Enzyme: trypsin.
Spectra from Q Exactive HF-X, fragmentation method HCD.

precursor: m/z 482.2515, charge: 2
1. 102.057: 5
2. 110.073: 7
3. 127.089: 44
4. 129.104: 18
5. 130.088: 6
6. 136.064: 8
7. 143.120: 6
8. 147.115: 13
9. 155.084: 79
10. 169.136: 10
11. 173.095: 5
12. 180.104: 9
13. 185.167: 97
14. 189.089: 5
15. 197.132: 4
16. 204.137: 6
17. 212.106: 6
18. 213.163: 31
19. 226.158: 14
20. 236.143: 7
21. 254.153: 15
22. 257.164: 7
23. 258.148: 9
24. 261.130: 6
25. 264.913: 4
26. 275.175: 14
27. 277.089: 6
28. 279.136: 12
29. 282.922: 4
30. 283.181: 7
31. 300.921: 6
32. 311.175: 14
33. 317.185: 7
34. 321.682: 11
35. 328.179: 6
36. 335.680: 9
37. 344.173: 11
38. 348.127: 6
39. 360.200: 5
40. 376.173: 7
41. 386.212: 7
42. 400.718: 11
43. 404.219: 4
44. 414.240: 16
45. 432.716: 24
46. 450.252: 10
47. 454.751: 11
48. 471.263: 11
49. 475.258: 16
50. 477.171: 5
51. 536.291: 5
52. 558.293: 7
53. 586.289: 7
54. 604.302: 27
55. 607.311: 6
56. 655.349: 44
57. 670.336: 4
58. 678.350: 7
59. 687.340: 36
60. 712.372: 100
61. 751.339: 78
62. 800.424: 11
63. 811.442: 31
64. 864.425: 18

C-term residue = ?
K = lysine.

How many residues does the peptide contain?
Peptide length = 8 residues.

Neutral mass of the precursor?
962.488 Da, found by subtracting 1.00728 from the m/z and multiplying the difference by 2.

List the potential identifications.
VLM(+15.99)EAEQK (near certain, 99%)

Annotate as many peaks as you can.
102.057 (Imm-E) | 129.104 (y1-18) | 130.088 (y1-17) | 147.115 (y1) | 185.167 (a2) | 213.163 (b2) | 257.164 (y2-18) | 258.148 (y2-17) | 275.175 (y2) | 344.173 (y6-64(2+)) | 348.127 (internal-M(+15.99)EA) | 360.200 (b3) | 376.173 (y6(2+)) | 386.212 (y3-18) | 400.718 (y7-64(2+)) | 404.219 (y3) | 432.716 (y7(2+)) | 450.252 (precursor-64(2+)) | 475.258 (y4) | 477.171 (internal-M(+15.99)EAE) | 586.289 (y5-18) | 604.302 (y5) | 687.340 (y6-64) | 751.339 (y6) | 800.424 (y7-64) | 864.425 (y7)

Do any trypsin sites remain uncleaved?
No site was missed.

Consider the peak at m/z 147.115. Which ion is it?
You are looking at y1 at m/z 147.115, which corresponds to the last residue (K), charge 1+.

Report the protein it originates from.
UPF0342 protein RAK27_15575 (RAK27_15575, A0AAW9JTA1, Carnobacterium maltaromaticum), residues 85 to 92.

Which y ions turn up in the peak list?
y1, y2, y3, y4, y5, y6 and y7.